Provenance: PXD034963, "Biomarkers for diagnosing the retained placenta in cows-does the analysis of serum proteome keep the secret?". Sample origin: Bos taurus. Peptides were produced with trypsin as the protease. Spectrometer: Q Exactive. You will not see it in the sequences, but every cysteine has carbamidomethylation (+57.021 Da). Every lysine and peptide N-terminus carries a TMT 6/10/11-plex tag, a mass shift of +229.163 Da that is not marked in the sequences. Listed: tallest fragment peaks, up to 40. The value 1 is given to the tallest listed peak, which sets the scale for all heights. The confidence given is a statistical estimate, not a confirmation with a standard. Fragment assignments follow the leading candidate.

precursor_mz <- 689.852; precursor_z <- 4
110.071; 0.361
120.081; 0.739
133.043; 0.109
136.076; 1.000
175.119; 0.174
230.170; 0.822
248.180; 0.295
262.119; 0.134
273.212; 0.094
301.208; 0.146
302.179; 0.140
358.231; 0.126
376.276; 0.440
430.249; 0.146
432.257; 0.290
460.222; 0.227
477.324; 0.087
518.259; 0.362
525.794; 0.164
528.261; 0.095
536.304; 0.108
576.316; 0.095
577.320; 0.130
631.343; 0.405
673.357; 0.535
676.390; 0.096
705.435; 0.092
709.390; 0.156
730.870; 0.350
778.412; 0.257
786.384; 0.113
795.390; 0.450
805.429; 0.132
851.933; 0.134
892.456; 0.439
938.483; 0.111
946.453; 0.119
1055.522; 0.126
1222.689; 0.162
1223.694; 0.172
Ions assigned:
- 110.071: imm H
- 120.081: imm F
- 133.043: imm C(cam)
- 136.076: imm Y
- 230.170: cleaved tag
- 262.119: int. FN
- 358.231: b1
- 376.276: y1
- 518.259: b2
- 525.794: y6^2
- 576.316: y7^2
- 631.343: b3
- 673.357: y9^2
- 778.412: b4
- 786.384: y11-NH3^2
- 892.456: b5
- 1055.522: b6
Proposed peptides:
- QCIFNYLENGHTPYREEK 99%
Theoretical neutral mass: 2755.3794 Da
Intensity explained: 61%
Bond coverage: 10 of 17
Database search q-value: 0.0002
Taxon: Bos taurus